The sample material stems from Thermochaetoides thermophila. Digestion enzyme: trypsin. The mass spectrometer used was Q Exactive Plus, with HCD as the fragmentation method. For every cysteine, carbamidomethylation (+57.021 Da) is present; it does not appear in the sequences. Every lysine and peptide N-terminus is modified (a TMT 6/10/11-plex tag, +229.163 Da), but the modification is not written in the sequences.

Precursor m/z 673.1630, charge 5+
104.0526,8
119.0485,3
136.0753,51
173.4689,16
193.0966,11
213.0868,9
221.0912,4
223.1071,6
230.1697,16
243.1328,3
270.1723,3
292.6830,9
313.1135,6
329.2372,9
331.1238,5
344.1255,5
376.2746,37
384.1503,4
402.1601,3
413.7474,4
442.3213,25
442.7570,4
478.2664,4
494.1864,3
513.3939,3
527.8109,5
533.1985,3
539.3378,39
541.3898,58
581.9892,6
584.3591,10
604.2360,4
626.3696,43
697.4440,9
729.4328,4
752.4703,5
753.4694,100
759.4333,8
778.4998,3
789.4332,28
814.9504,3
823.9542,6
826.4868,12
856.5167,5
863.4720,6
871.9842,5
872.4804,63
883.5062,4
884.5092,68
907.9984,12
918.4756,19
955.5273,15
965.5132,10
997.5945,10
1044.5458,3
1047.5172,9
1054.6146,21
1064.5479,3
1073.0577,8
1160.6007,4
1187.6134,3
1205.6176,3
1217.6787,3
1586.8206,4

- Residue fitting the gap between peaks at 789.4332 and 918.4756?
  Gap 129.0424: glutamate (E), residue mass 129.0426.

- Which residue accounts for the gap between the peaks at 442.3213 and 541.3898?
  With a residue mass of 99.0684, valine (V) matches the gap of 99.0685.

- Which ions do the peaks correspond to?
  376.2746 -> y1 +K | 539.3378 -> y2 +Y | 270.1723 -> y2++ | 626.3696 -> y3 +S | 789.4332 -> y4 +Y | 918.4756 -> y5 +E | 1047.5172 -> y6 +E | 1160.6007 -> y7 +L | 759.4333 -> y8++ +K | 823.9542 -> y9++ +E | 872.4804 -> y10++ +P | 581.9892 -> y10+++ | 907.9984 -> y11++ +A | 965.5132 -> y12++ +D | 1044.5458 -> y14++ +GT | 1073.0577 -> y15++ +G | 329.2372 -> b1 +V | 442.3213 -> b2 +I | 541.3898 -> b3 +V | 753.4694 -> b5 +PD | 884.5092 -> b6 +M | 997.5945 -> b7 +L | 1054.6146 -> b8 +G | 1217.6787 -> b9 +Y | 814.9504 -> y9-H2O++ | 863.4720 -> y10-H2O++ | 1064.5479 -> y15-NH3++ | 513.3939 -> a3 | 856.5167 -> a6 | 193.0966 -> int(GY-CO) | 213.0868 -> int(PD) | 221.0912 -> int(GY) | 243.1328 -> int(LE) | 331.1238 -> int(GGTD) | 344.1255 -> int(PDM) | 584.3591 -> int(PEK) | 697.4440 -> int(PEKL) | 729.4328 -> int(EKLE) | 826.4868 -> int(PEKLE) | 955.5273 -> int(PEKLEE) | 104.0526 -> imm(M) | 136.0753 -> imm(Y) | 230.1697 -> intact tag

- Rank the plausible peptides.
  - VIVPDMLGYGGTDAPEKLEEYSYK (99%)

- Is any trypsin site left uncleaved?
  Missed cleavages: 1; C-terminal to K17.

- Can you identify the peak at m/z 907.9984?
  Assignment for m/z 907.9984: y11++, i.e. the last 11 residues (APEKLEEYSYK), charge 2+.

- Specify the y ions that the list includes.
  y1, y2, y3, y4, y5, y6, y7, y8, y9, y10, y11, y12, y14 and y15.